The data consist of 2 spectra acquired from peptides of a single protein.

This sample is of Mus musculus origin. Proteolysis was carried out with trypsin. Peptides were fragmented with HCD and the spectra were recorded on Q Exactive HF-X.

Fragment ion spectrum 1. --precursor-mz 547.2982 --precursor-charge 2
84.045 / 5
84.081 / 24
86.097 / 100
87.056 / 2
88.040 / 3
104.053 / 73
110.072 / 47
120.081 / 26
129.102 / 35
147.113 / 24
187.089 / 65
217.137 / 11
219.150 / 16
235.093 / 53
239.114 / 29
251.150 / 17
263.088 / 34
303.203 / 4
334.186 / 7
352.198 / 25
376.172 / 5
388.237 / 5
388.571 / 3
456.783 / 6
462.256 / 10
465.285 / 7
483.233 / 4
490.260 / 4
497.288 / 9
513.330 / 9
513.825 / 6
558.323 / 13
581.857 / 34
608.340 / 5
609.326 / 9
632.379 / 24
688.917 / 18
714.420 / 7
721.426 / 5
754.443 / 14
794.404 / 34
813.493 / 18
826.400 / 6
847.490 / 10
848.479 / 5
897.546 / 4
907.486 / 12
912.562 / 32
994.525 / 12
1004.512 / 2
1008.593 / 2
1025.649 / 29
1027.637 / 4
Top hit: VSIGQFSEVK [confident]
Peak annotations:
Imm-E-H2O 84.045
Imm-K-NH3 84.081
Imm-L/I 86.097
Imm-F 120.081
y1-H2O 129.102
y1 147.113
y4 462.256
y5 609.326
y7 794.404
y8 907.486
y9 994.525
Probably mixed in: MMLTHLVVRPGLGSK/3 at m/z 546.98, with b2 263.088, b3 376.172, y6 558.323, y8 813.493, y9 912.562, y10 1025.649

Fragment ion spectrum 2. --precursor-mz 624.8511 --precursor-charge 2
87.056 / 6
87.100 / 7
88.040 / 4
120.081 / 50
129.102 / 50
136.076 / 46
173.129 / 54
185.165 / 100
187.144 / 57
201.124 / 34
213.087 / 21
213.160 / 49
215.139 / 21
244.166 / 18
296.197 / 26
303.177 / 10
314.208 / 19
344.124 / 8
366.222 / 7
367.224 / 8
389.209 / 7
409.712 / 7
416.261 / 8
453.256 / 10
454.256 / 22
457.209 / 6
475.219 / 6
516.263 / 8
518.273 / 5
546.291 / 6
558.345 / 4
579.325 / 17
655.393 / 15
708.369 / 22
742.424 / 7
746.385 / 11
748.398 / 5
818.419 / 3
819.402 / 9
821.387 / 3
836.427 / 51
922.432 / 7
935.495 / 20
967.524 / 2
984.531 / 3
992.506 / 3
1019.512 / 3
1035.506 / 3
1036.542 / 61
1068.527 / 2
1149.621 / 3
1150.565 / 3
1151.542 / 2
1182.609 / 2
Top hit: VITVQEYLQR [confident]
Peak annotations:
Imm-Y 136.076
internal-TV-CO 173.129
a2 185.165
internal-IT-CO 187.144
internal-TV 201.124
b2 213.160
internal-IT 215.139
b3-H2O 296.197
y2 303.177
b3 314.208
y6-H2O++ 409.712
y3 416.261
y4 579.325
y5 708.369
y6-H2O 818.419
y6-NH3 819.402
y6 836.427
y7 935.495
y8-NH3 1019.512
y8 1036.542
y9 1149.621

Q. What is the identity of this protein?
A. Retroelement silencing factor 1 (Resf1, Q5DTW7).